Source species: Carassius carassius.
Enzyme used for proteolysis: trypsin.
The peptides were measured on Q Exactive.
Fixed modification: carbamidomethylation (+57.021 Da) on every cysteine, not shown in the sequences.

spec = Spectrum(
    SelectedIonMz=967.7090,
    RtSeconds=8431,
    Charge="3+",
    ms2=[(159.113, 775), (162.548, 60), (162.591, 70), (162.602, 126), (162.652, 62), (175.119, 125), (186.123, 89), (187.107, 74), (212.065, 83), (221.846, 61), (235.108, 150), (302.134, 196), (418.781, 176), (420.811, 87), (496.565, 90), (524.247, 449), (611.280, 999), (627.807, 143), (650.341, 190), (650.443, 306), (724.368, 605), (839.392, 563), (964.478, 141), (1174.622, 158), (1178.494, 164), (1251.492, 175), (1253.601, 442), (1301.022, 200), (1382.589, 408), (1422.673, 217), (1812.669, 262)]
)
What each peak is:
m/z 159.11: a2
m/z 175.12: y1
m/z 187.11: b2
m/z 235.11: internal-SF
m/z 302.13: b3
m/z 524.25: y4
m/z 611.28: y5
m/z 724.37: y6
m/z 839.39: y7
m/z 1812.67: y15-98
Top hit: SVDFNNWKDWEDDS[Phospho]DEDLSSFDR - good
Chemical formula: C121H166N31O51P; Theoretical neutral mass: 2900.1087 Da; Mass error: -1.2 ppm; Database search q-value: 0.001; Order not fixed by the main ion series: S1-V2, F4-E16, S20-D22